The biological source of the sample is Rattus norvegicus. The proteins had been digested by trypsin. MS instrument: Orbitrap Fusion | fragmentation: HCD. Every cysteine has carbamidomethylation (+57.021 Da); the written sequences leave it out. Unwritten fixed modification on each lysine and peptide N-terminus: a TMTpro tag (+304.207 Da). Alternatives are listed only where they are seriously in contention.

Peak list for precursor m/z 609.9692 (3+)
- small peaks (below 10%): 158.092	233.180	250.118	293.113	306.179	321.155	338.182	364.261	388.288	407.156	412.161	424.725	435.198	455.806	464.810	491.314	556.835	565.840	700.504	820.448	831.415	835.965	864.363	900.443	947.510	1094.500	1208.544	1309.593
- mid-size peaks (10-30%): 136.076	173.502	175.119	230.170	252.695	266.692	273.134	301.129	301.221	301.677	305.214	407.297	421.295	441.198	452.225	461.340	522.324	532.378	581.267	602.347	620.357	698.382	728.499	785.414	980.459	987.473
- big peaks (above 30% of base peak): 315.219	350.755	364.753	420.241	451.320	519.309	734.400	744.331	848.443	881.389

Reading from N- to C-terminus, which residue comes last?
Residue: arginine (R).

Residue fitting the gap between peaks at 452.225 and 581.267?
The gap equals 129.042 and corresponds to glutamate (E), which has a residue mass of 129.043.

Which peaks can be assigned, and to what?
y5+ 744.331
y6+ 881.389
b1+ 420.241
b5+ 848.443
b2+ 519.309
b4+ 734.400
y4+ 581.267
b3+ 620.357
y3+ 452.225
y1+ 175.119
y6++ 441.198
b3-H2O+ 602.347
internal-HY 301.129
imm. Y 136.076
whole tag 305.214
internal-HY-CO 273.134
y7+ 980.459
y2-NH3+ 321.155
y1-NH3+ 158.092
y3-NH3+ 435.198
a5+ 820.448
y6-NH3+ 864.363
y10+ 1309.593
b6+ 947.510
a2+ 491.314
y2+ 338.182
internal-YEN 407.156
b5-NH3+ 831.415
y8+ 1094.500
internal-YE 293.113
y9+ 1208.544

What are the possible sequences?
DVTNNVHYENYR
Chance of being right: 0.99

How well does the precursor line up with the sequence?
The calculated m/z is 609.9697, so the error is -0.8 ppm.